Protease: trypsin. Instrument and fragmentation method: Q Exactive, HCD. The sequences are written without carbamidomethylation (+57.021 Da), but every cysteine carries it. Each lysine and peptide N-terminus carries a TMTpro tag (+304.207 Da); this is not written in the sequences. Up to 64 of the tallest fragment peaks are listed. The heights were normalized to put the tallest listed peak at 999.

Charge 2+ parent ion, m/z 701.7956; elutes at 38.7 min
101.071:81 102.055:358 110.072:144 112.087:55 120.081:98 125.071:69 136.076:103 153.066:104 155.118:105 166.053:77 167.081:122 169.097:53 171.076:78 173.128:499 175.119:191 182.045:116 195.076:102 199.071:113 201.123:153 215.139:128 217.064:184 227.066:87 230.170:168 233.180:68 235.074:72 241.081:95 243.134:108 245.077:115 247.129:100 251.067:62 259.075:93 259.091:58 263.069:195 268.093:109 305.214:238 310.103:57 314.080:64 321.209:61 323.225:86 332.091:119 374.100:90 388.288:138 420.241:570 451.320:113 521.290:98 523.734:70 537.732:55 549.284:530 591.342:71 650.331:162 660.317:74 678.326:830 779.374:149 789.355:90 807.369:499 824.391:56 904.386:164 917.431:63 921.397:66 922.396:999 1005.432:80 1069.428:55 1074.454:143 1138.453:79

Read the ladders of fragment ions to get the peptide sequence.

The neutral mass calculated from the precursor m/z 701.7956 and charge 2+ is 1401.577 Da.

With a proton (1.007) as the starting point, the b ladder from the N-terminus reads:
b1 420.241: +419.234 = D with the terminal +304.21
b2 549.284: +129.043 = E
b3 678.326: +129.042 = E
b4 807.369: +129.043 = E
b5 922.396: +115.027 = D
b6 1069.428: +147.032 = M(+15.99)
Last b -> MH+ - H2O (whole peptide): 315.15 = a stretch of undetermined residues

The steps fix DEEEDM[+15.9949]<gap 315.15>, where a mass stands for residues that they leave open.

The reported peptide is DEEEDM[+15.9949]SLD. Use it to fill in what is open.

315.15 Da is SLD, whose residues add up to 315.143.
Calculated mass 1401.578 Da; observed 1401.577 Da.

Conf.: very high, 99%
Matched peaks: 102.06 immonium E, 173.13 SL-CO internal, 201.12 SL internal, 217.06 M[+15.9949]S-H2O internal, 227.07 ED-H2O internal, 235.07 M[+15.9949]S internal, 241.08 EE-H2O internal, 245.08 ED internal, 247.13 y2, 259.09 EE internal, 263.07 DM[+15.9949] internal, 305.21 whole tag, 420.24 b1, 521.29 a2, 549.28 b2, 650.33 a3, 660.32 b3-H2O, 678.33 b3, 779.37 a4, 789.36 b4-H2O, 807.37 b4, 904.39 b5-H2O, 922.40 b5, 1005.43 b6-CH4SO, 1069.43 b6, 1138.45 b7-H2O